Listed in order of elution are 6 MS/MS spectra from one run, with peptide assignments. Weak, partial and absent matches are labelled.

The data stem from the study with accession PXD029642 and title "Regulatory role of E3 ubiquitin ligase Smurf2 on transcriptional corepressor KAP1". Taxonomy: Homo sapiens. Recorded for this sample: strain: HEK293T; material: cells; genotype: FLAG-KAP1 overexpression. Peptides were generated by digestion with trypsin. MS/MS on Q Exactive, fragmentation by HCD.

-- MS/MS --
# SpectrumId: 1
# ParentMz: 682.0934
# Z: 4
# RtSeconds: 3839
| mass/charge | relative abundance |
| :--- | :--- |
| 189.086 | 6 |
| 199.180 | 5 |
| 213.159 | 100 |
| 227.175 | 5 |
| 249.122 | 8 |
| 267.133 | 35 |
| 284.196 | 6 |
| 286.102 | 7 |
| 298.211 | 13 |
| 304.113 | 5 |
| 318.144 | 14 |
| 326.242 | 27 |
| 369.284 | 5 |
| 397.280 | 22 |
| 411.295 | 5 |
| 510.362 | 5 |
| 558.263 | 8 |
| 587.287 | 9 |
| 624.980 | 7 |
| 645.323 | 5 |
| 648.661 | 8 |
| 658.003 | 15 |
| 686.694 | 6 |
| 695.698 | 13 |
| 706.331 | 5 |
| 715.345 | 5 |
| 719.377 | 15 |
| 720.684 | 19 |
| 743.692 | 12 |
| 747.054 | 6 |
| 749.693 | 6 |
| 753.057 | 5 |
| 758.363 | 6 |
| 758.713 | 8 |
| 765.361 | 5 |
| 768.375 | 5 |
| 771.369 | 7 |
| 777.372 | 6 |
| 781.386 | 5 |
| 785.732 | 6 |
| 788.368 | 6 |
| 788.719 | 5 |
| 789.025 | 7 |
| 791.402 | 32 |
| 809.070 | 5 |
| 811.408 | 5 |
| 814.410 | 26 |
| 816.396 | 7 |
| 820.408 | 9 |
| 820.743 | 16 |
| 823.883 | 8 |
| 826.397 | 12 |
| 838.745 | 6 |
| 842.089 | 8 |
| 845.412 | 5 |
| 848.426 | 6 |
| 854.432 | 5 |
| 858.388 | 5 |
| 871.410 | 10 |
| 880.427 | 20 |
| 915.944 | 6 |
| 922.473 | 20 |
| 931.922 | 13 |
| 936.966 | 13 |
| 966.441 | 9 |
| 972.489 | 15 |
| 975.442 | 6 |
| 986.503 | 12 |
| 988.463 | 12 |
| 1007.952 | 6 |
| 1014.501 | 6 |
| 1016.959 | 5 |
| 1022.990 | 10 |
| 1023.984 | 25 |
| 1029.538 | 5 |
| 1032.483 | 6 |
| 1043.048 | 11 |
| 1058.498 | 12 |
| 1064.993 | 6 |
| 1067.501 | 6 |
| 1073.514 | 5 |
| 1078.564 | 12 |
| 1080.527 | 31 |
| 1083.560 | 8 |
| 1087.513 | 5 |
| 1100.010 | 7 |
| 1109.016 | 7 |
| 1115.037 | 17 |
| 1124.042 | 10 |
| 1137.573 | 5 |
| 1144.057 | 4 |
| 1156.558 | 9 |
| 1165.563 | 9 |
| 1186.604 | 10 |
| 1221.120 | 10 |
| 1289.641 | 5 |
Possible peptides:
1. VLLALFC(+57.02)HEPC(+57.02)RPLHQLATDSTF	confident
Modified residues: carbamidomethylation on C7 and carbamidomethylation on C11; Molecular formula: C122H189N33O34S2; From protein: Transcription intermediary factor 1-beta (TRIM28, Q13263); Protein's organism: Homo sapiens; Specificity: one end was not made by the enzyme
Fragment annotation:
ion	m/z
y2	267.133
b2	213.159
b3	326.242
b4	397.280
b5	510.362
b9	1083.560
b15(2+)	922.473
b16(2+)	986.503
b16(3+)	658.003
b17(2+)	1043.048
b17(3+)	695.698
b18(2+)	1078.564
b18(3+)	719.377
b19(3+)	753.057
b20(2+)	1186.604
b20(3+)	791.402
b21(3+)	820.408
y2-18	249.122
b21-18(2+)	1221.120
a4	369.284
int(TDS-18)	286.102
int(LLA)	298.211
int(TDS)	304.113
int(LLAL)	411.295
b21(3+) iso1	820.743

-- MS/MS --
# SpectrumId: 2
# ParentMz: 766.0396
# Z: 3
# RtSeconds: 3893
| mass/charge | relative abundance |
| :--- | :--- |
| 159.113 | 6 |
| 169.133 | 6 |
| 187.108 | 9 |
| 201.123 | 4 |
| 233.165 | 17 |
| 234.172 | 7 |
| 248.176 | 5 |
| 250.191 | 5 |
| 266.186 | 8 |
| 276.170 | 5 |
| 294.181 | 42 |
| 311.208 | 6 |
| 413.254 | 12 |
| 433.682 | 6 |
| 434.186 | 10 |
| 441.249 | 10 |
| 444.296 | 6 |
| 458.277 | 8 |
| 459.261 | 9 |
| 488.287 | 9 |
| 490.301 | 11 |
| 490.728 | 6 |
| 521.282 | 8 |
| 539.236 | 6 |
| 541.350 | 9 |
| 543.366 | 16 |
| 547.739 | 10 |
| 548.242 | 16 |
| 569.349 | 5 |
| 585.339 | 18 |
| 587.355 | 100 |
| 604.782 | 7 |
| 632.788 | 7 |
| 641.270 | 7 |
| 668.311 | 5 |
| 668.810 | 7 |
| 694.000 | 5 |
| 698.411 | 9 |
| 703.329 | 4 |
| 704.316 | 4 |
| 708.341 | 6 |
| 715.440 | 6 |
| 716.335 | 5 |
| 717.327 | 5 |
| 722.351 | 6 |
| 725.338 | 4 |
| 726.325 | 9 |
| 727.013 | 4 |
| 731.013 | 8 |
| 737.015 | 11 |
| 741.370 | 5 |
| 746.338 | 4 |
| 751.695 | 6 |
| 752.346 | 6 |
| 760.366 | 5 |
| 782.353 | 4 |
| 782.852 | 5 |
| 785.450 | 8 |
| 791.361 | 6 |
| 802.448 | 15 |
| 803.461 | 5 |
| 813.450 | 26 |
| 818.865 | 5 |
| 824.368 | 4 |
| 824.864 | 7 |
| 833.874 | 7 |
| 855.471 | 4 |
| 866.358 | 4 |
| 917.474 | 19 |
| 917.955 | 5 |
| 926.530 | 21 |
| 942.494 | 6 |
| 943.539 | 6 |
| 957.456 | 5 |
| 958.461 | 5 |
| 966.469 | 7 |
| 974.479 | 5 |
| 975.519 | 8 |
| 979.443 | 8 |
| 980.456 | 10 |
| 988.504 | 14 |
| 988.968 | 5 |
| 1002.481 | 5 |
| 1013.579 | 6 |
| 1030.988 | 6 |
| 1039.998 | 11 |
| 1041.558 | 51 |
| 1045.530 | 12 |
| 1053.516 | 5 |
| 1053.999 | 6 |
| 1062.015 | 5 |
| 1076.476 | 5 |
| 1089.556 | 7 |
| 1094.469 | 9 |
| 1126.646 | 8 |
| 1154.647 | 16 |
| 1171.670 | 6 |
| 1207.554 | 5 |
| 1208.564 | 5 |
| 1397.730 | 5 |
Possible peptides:
1. VSLERLDLDLTADSQPPVFK, carrying an iron(III) ion in place of three protons (+52.911 Da) at an undetermined site	fairly confident
From protein: Transcription intermediary factor 1-beta (TRIM28, Q13263); Protein's organism: Homo sapiens
Fragment annotation:
ion	m/z
y2	294.181
y4	490.301
y5	587.355
y7	802.448
y8	917.474
y9	988.504
y10	1089.556
b2	187.108
b5	585.339
b7	866.358
b7(2+)	433.682
b8	979.443
b9	1094.469
b9(2+)	547.739
b10	1207.554
y2-18	276.170
b14-18(2+)	782.353
a2	159.113
precursor-17(3+)	760.366
int(PPVF)	441.249
b14-18(2+) iso1	782.852
b10 iso1	1208.564

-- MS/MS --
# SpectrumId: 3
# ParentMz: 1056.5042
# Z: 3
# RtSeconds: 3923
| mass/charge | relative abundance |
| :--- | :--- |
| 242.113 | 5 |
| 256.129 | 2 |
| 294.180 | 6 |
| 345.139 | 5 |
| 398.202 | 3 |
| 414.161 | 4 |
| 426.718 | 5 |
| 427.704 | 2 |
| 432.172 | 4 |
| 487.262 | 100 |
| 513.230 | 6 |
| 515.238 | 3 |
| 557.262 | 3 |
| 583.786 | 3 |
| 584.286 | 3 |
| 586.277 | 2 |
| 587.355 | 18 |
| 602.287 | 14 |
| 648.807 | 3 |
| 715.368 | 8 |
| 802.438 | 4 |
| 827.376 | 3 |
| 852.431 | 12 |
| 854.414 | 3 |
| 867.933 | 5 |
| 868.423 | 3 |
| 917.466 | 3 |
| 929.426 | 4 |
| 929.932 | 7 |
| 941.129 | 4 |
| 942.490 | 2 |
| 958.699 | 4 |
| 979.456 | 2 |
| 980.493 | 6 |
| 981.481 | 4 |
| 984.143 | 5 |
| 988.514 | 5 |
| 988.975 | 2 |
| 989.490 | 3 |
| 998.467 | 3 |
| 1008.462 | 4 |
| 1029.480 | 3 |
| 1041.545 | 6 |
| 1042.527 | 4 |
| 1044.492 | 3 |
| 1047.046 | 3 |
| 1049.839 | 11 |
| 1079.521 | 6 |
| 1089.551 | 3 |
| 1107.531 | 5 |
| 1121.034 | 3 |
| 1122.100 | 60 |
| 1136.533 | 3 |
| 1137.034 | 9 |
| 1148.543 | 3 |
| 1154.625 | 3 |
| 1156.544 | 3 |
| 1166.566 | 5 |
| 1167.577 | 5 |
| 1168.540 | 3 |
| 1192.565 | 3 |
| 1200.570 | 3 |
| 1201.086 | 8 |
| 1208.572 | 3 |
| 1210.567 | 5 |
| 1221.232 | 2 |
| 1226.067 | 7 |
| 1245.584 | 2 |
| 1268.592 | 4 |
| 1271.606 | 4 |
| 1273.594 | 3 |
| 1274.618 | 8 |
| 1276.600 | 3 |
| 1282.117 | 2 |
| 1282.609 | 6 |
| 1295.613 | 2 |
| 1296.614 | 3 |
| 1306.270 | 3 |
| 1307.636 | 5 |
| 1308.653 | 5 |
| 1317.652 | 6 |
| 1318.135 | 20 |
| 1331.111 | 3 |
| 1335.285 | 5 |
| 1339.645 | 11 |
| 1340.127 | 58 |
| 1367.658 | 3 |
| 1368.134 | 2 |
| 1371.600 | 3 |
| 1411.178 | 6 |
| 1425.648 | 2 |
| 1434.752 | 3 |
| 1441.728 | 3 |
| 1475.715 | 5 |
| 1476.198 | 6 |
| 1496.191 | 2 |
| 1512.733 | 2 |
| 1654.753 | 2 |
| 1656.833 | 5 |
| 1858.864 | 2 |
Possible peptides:
1. SQESVSFKDVTVGFTQ(+0.98)EEWQHLDPSQR with an M+2 precursor	fairly confident
Modified residues: deamidation on Q16; Molecular formula: C138H205N37O49; From protein: Zinc finger protein 33A (ZNF33A, Q06730); Protein's organism: Homo sapiens
Fragment annotation:
ion	m/z
y4	487.262
y5	602.287
y6	715.368
y7	852.431
y7(2+)	426.718
y8	980.493
y9	1166.566
y9(2+)	583.786
y10	1295.613
y13	1654.753
y15	1858.864
y15(2+)	929.932
y16(2+)	979.456
y18(2+)	1079.521
y19(2+)	1137.034
y20(2+)	1201.086
y21(2+)	1274.618
y22(2+)	1318.135
y23(2+)	1367.658
y24(2+)	1411.178
y25(2+)	1475.715
b3	345.139
b4	432.172
b9	1008.462
b10	1107.531
b11	1208.572
b12	1307.636
b21(2+)	1226.067
b22(2+)	1282.609
b23(2+)	1340.127
b26(2+)	1496.191
y5-18	584.286
y9-18	1148.543
y20-17(2+)	1192.565
b4-18	414.161
b5-18	513.230
b22-18(2+)	1273.594
b23-18(2+)	1331.111
precursor-18(3+)	1049.839
y9 iso1	1167.577
y10 iso1	1296.614

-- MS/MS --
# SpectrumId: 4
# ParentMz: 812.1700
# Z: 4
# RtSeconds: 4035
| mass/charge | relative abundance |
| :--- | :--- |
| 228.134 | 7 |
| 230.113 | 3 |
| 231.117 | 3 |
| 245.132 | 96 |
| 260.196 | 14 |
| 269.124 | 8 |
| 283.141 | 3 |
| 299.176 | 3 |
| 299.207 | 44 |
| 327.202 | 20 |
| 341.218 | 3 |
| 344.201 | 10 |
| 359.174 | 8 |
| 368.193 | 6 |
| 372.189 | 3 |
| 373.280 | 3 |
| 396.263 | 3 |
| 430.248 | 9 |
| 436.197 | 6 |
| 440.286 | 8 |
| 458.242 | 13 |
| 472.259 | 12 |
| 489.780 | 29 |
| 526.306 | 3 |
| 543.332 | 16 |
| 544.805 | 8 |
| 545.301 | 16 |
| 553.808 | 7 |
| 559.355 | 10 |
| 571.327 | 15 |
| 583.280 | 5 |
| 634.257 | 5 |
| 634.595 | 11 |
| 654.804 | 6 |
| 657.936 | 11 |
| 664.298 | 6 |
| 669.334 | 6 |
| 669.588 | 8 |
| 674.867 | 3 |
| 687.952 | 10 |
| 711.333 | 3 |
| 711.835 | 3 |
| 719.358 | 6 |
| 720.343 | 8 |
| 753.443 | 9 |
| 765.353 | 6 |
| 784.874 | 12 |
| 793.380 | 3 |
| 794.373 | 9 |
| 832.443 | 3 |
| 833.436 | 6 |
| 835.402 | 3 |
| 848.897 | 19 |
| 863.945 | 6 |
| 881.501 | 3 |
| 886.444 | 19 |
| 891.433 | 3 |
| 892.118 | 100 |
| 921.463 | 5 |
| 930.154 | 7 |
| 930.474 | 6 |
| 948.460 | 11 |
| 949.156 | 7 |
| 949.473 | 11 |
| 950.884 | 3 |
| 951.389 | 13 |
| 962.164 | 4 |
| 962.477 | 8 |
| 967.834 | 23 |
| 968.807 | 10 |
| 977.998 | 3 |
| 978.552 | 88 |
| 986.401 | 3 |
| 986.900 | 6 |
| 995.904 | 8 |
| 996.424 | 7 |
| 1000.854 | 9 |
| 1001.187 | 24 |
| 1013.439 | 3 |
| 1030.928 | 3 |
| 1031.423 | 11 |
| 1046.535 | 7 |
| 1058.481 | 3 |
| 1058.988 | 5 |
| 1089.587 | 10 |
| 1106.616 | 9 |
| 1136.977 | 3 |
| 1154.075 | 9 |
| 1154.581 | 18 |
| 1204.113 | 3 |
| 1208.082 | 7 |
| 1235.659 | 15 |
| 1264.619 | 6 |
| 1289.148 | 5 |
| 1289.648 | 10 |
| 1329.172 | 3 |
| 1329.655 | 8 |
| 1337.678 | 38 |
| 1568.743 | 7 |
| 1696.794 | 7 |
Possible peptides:
1. LMVGGLPGNVSQHLDFGSSLEQPQGHWIIK with an M+1 precursor	confident
Modified residues: none; Molecular formula: C146H226N40O42S; From protein: Zinc finger protein 620 (ZNF620, Q6ZNG0); Protein's organism: Homo sapiens
Fragment annotation:
ion	m/z
y2	260.196
y3	373.280
y4	559.355
y6	753.443
y7	881.501
y8	978.552
y8(2+)	489.780
y9	1106.616
y9(2+)	553.808
y10	1235.659
y11(2+)	674.867
y15(2+)	863.945
y16(2+)	921.463
y17(2+)	977.998
y18(2+)	1046.535
y20(2+)	1154.075
y23(2+)	1289.148
y24(2+)	1337.678
y24(3+)	892.118
y27(3+)	967.834
y28(3+)	1000.854
b2	245.132
b3	344.201
b5	458.242
b6	571.327
b16(2+)	833.436
y9-17	1089.587
y9-17(2+)	545.301
y24-17(2+)	1329.172
a5	430.248
a6	543.332
int(GGL)	228.134
int(MV)	231.117
int(PGN)	269.124
int(PQG)	283.141
int(VGGL)	327.202
int(PGNV)	368.193
int(PGNVSQ)	583.280
int(PQGHWI)	719.358
y28(3+) iso1	1001.187
y20(2+) iso1	1154.581
y23(2+) iso1	1289.648

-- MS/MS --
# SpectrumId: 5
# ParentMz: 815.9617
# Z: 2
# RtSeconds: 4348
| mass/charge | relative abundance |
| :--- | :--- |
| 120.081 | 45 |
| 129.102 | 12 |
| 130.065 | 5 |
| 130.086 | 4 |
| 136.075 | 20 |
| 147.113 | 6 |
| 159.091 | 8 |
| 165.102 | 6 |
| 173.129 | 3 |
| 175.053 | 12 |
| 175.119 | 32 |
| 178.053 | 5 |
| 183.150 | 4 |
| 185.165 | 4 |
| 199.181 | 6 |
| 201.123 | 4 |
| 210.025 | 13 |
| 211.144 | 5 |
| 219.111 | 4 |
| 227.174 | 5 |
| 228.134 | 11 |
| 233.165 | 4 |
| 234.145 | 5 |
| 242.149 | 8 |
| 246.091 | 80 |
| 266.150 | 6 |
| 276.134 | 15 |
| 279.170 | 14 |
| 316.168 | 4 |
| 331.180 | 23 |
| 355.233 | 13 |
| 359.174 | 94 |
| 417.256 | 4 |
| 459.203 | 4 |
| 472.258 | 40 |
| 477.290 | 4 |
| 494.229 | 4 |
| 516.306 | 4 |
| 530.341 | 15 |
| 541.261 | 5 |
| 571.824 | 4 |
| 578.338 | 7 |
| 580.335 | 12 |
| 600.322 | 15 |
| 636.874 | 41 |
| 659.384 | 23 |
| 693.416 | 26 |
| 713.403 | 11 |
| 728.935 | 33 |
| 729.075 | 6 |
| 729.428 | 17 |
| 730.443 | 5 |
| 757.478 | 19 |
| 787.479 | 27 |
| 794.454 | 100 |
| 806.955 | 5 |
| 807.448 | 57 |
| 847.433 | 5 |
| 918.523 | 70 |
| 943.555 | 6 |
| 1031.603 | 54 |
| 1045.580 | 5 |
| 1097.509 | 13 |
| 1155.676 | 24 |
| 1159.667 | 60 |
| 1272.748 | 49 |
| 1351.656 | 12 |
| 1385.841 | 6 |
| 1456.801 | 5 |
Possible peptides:
1. (+43.01)-MAILQIMKELNKR	fairly confident
Modified residues: carbamylation on the N-terminus; Molecular formula: C70H127N21O19S2; From protein: Transcription intermediary factor 1-beta (TRIM28, Q13263); Protein's organism: Homo sapiens
Fragment annotation:
ion	m/z
y1	175.119
y3	417.256
y4	530.341
y5	659.384
y6	787.479
y7	918.523
y8	1031.603
y8(2+)	516.306
y9	1159.667
y9(2+)	580.335
y10	1272.748
y10(2+)	636.874
y11	1385.841
y11(2+)	693.416
y12(2+)	728.935
b1	175.053
b2	246.091
b3	359.174
b4	472.258
b5	600.322
b6	713.403
b12	1456.801
y9-17(2+)	571.824
a3	331.180
precursor-18(2+)	806.955
precursor-17(2+)	807.448
int(IL-28)	199.181
int(IL)	227.174
int(LN)	228.134
int(LQ)	242.149
int(ILQ)	355.233

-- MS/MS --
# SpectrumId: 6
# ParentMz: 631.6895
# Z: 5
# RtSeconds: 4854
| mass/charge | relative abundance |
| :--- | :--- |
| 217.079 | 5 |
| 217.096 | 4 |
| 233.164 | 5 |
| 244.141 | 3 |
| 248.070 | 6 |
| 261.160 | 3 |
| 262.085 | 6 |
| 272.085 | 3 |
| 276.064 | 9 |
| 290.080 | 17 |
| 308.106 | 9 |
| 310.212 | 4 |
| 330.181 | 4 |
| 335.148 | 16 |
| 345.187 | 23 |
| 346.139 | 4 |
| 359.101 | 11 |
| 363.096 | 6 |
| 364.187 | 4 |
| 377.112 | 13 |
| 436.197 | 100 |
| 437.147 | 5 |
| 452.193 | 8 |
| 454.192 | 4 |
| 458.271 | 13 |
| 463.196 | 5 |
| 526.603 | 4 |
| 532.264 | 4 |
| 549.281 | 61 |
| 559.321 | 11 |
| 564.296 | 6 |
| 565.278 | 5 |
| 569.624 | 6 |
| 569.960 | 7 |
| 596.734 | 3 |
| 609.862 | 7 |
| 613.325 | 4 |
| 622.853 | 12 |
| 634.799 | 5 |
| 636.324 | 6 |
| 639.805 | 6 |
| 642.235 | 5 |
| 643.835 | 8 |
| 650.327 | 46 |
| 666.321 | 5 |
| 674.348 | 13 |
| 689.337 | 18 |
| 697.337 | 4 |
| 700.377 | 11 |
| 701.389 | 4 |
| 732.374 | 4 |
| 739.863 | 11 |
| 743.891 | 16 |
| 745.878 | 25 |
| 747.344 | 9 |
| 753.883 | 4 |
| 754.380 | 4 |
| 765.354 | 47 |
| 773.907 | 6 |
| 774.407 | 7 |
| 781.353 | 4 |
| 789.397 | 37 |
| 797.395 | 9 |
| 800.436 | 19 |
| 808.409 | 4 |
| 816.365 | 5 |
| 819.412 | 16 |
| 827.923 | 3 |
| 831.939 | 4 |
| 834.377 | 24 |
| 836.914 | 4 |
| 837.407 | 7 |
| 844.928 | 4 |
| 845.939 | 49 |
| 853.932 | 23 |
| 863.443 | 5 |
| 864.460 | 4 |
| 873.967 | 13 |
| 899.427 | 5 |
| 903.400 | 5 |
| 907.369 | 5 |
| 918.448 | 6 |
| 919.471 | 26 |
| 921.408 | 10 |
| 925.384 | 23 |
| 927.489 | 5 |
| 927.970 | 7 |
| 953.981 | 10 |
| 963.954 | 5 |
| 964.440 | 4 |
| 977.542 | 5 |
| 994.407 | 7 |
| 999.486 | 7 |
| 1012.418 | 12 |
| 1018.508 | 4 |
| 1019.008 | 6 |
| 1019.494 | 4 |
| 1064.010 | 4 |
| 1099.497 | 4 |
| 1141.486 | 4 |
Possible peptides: no peptide assigned